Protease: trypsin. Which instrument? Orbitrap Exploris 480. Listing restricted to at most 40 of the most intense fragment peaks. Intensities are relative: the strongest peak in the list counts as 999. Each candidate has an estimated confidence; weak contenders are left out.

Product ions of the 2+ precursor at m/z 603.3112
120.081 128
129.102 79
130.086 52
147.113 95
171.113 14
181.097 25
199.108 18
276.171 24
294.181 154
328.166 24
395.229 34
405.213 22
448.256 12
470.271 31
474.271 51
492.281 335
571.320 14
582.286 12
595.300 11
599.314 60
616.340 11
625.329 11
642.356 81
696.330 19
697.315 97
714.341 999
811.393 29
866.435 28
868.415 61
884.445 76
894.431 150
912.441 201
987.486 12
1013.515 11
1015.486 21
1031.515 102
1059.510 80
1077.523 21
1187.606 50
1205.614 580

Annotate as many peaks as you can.
147.113 y1 +K, 294.181 y2 +F, 395.229 y3 +T, 492.281 y4 +P, 470.271 b4, 599.314 b5 +E, 714.341 b6 +D, 811.393 b7 +P, 912.441 b8 +T, 1059.510 b9 +F, 129.102 y1-H2O, 130.086 y1-NH3, 276.171 y2-H2O, 474.271 y4-H2O, 582.286 b5-NH3, 696.330 b6-H2O, 697.315 b6-NH3, 894.431 b8-H2O, 571.320 a5, 884.445 a8, 1031.515 a9, 1205.614 p, 171.113 int PT-CO, 181.097 int PT-H2O, 199.108 int PT, 120.081 immonium F

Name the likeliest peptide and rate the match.
RLAEEDPTFK (confident)

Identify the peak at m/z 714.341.
m/z 714.341 is b6: the first 6 residues (RLAEED), charge 1+.

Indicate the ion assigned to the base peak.
m/z 714.341 is b6: the first 6 residues (RLAEED), charge 1+.

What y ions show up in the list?
y1, y2, y3 and y4.